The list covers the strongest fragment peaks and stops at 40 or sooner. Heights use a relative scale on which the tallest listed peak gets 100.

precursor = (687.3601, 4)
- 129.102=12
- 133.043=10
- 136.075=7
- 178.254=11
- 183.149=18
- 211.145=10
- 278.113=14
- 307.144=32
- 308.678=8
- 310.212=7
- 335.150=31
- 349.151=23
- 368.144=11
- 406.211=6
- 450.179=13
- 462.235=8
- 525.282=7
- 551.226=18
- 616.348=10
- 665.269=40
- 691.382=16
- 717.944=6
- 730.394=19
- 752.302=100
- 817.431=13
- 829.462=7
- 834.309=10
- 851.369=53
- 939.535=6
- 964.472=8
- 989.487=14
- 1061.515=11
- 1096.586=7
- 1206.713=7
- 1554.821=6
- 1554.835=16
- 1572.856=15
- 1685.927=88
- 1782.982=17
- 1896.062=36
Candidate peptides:
- YNALKTPDKLQQATLPIVSNTDC[Carbamidomethyl]R (prob. 0.99)
Calculated mass: 2745.4120 Da
Error: -0.2 ppm
Explained intensity: 74%
Backbone bonds with an ion: 13 of 23
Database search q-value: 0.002
Observed mass: 2745.411 Da
Residues the ladder does not order: Y1-N2, K5-T6, P7-T14, C23-R24
Peak annotations:
133.043  immonium C(cam)
136.075  immonium Y
183.149  internal LP-CO
211.145  internal LP
278.113  b2
310.212  internal PIV
335.150  y2
349.151  b3
368.144  y6-NH3(2+)
450.179  y3
462.235  b4
551.226  y4
665.269  y5
691.382  b6
752.302  y6
851.369  y7
939.535  b17-H2O(2+)
1061.515  y9
1554.821  b14-H2O
1572.856  b14
1685.927  b15
1782.982  b16
1896.062  b17

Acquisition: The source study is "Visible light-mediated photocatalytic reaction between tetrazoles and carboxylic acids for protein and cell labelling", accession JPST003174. The sample was digested using trypsin. Fragmentation was carried out by HCD.